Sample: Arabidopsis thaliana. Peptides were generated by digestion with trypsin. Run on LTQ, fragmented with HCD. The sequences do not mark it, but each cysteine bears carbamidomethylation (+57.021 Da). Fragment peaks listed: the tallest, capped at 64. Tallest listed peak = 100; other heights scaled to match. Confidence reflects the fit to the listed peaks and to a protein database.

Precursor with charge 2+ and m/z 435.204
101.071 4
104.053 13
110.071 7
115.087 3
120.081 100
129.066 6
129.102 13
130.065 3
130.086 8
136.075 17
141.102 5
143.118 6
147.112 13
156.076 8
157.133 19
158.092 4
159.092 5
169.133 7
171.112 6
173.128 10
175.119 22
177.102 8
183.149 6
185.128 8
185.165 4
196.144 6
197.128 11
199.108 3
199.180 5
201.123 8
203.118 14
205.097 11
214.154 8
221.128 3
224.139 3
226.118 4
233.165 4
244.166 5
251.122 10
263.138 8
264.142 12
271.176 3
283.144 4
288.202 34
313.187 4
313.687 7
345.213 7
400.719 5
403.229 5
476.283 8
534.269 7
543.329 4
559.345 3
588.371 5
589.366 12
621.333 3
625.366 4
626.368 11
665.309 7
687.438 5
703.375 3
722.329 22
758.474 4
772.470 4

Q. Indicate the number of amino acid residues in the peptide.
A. Its length is 7 residues.

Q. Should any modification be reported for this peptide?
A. Modifications to report: none.

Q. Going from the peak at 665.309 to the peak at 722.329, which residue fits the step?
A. Delta = 57.020; match: glycine (G) (residue mass 57.021).

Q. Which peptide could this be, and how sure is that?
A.
#1 FGMMDLR (confidence 0.99)

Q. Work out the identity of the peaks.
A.
| m/z | ion |
|---|---|
| 104.053 | immonium M |
| 120.081 | immonium F |
| 158.092 | y1-NH3 |
| 175.119 | y1 |
| 177.102 | a2 |
| 205.097 | b2 |
| 271.176 | y2-NH3 |
| 288.202 | y2 |
| 403.229 | y3 |
| 534.269 | y4 |
| 665.309 | y5 |
| 722.329 | y6 |

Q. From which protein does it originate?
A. AmmeMemoRadiSam system protein B (At2g25280, Q9SIR5), residues 117 to 123; it is shared, with other genes numbering 1.

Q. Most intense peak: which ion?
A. The peak at m/z 120.081 comes from immonium F, that is, the immonium ion of phenylalanine.